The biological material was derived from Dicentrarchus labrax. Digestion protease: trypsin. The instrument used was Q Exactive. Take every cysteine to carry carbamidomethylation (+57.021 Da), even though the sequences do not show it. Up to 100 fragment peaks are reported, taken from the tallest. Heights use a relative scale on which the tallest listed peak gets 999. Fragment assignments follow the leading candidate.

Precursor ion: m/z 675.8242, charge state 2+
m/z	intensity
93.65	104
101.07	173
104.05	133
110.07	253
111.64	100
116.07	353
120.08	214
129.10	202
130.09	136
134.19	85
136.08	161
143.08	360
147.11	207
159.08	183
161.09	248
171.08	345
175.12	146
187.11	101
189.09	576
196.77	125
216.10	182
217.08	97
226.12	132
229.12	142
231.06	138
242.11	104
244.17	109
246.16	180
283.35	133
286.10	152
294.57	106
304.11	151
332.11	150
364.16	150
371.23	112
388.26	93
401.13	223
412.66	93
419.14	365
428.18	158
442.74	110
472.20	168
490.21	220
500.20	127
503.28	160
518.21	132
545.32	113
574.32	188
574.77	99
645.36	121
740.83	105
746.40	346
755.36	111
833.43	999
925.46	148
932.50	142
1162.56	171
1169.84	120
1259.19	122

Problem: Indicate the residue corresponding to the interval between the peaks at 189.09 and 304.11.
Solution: Here the gap is 115.02, a match for aspartate (D) with its residue mass of 115.03.

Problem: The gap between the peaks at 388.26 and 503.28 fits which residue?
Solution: The difference is 115.02, which corresponds to aspartate (D), residue mass 115.03.

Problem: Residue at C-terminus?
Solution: Lysine [K].

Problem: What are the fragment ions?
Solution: 147.11 -> y1 +K | 388.26 -> y3 +QL | 503.28 -> y4 +D | 574.32 -> y5 +A | 645.36 -> y6 +A | 746.40 -> y7 +T | 833.43 -> y8 +S | 932.50 -> y9 +V | 1162.56 -> y11 +DD | 189.09 -> b2 +ST | 304.11 -> b3 +D | 419.14 -> b4 +D | 518.21 -> b5 +V | 129.10 -> y1-H2O | 130.09 -> y1-NH3 | 371.23 -> y3-NH3 | 171.08 -> b2-H2O | 286.10 -> b3-H2O | 401.13 -> b4-H2O | 500.20 -> b5-H2O | 161.09 -> a2 | 490.21 -> a5 | 143.08 -> int. AA | 187.11 -> int. VS | 217.08 -> int. TD | 231.06 -> int. DD | 332.11 -> int. TDD | 101.07 -> imm(Q)

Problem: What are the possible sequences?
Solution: STDDVSTAADQLK
P(correct): 0.99

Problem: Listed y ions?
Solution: y1, y3, y4, y5, y6, y7, y8, y9 and y11.